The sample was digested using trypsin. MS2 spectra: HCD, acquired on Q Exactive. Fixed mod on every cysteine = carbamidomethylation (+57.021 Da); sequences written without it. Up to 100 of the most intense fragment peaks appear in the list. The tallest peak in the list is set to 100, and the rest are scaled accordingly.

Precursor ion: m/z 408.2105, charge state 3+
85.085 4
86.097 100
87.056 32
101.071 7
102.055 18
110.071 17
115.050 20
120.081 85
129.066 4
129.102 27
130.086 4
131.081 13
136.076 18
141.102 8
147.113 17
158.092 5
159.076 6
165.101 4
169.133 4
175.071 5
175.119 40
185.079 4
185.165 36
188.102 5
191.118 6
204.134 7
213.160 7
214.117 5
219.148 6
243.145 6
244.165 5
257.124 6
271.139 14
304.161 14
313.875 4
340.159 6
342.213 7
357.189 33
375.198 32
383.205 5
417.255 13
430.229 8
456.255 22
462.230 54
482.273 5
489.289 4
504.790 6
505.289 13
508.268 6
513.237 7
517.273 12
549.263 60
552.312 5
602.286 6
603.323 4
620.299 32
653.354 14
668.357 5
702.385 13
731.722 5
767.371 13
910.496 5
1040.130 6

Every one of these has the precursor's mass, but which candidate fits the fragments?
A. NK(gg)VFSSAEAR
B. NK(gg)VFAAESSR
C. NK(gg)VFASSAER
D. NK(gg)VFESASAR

Answer: C

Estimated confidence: secure, 99%
What each peak is:
87.056,a1
102.055,immonium E
120.081,immonium F
131.081,int. AS-CO
158.092,y1-NH3
159.076,int. AS
175.071,int. SS
175.119,y1
188.102,y3²⁺
304.161,y2
340.159,b2-NH3
342.213,int. K(gg)V
357.189,b2
375.198,y3
456.255,b3
462.230,y4
549.263,y5
602.286,y6-H2O
603.323,b4
620.299,y6
767.371,y7